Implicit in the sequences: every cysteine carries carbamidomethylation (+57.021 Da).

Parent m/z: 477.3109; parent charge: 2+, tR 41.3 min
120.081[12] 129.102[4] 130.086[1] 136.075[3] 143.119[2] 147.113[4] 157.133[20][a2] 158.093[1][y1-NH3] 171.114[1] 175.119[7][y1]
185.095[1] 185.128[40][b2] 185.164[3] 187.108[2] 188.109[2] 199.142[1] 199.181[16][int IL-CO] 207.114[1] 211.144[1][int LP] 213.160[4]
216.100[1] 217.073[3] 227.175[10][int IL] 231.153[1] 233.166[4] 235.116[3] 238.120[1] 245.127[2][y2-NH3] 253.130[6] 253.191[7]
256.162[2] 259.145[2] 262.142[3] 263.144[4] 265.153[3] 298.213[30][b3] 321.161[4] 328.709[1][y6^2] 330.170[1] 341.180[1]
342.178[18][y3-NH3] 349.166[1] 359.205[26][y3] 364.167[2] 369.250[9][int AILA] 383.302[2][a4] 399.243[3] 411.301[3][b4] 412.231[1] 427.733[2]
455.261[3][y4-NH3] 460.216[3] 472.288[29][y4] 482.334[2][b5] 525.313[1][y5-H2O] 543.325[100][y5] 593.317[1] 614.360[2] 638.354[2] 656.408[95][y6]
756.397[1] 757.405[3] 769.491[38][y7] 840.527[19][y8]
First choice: LAILALPSR, confident, 99%
Calculated mass: 952.6070 Da; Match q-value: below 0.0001; Organism: Mus musculus; Order taken from the database: P7-S8

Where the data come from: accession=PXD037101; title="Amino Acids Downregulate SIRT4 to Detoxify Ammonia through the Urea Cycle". In terms of species, the sample is from Mus musculus. Sample details: material: liver; extract: carbamyl-lysine peptide immunoenrichment. Protein digestion was performed with trypsin. Instrument = Orbitrap Fusion Lumos; fragmentation = HCD.